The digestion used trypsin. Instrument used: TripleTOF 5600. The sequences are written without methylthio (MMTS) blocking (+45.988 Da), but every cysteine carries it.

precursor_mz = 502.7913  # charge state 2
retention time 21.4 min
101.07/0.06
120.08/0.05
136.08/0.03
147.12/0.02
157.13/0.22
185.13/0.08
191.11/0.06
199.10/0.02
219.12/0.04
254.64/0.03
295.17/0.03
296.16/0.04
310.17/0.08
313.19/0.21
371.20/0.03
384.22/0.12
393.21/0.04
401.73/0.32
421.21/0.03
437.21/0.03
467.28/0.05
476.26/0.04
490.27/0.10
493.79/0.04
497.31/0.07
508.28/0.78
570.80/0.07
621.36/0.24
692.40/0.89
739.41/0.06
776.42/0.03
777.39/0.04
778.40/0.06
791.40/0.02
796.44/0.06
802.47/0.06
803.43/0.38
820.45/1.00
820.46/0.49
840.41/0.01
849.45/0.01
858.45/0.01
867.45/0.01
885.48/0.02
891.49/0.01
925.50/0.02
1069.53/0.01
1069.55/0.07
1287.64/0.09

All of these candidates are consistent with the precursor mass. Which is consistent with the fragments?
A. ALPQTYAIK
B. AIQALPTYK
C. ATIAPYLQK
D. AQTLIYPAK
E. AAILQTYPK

B, namely AIQALPTYK.

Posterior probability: 0.99
Assignments:
101.07,immonium Q
157.13,a(2)
185.13,b(2)
199.10,internal-PT
254.64,y(4)(2+)
295.17,b(3)-H2O
296.16,b(3)-NH3
310.17,y(2)
313.19,b(3)
384.22,b(4)
393.21,y(3)-H2O
401.73,y(7)-H2O(2+)
467.28,y(8)(2+)
490.27,y(4)-H2O
493.79,prec-H2O(2+)
497.31,b(5)
508.28,y(4)
621.36,y(5)
692.40,y(6)
802.47,y(7)-H2O
803.43,y(7)-NH3
820.46,y(7)
858.45,b(8)